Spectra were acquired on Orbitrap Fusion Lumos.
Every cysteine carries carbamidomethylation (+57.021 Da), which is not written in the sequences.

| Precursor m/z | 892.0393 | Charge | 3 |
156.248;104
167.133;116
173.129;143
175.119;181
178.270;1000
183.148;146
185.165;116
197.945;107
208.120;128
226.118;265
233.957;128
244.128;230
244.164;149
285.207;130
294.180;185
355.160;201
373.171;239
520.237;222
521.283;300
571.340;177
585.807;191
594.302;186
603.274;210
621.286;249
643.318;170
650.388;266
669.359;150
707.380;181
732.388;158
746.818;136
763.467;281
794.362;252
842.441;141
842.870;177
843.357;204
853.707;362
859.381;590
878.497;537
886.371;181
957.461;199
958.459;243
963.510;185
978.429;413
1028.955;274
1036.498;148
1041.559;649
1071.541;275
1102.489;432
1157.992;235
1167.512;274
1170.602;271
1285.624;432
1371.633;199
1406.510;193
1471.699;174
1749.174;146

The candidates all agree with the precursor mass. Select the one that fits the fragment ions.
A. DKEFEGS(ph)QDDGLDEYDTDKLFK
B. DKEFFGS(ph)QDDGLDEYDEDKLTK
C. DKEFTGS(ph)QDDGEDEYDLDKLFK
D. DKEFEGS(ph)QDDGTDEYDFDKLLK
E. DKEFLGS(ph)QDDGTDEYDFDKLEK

DKEFTGS(ph)QDDGEDEYDLDKLFK, labeled C. The b and y ions that match come to 5 for A, 3 for B, 15 for C, 11 for D and 3 for E.

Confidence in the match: 98%
Explained peaks:
294.180  y2 +FK
650.388  y5 +DKL
763.467  y6 +L
878.497  y7 +D
1041.559  y8 +Y
521.283  y8 2+
1170.602  y9 +E
585.807  y9 2+
1285.624  y10 +D
643.318  y10 2+
1471.699  y12 +GE
853.707  y21 3+
244.128  b2 +DK
373.171  b3 +E
520.237  b4 +F
621.286  b5 +T
842.870  y14-NH3 2+
978.429  y17-H3PO4 2+
1028.955  y18-H3PO4 2+
1102.489  y19-H3PO4 2+
226.118  b2-H2O
355.160  b3-H2O
603.274  b5-H2O
859.381  prec-H3PO4 3+
886.371  prec-NH3 3+
843.357  y14-NH3 2+ M+1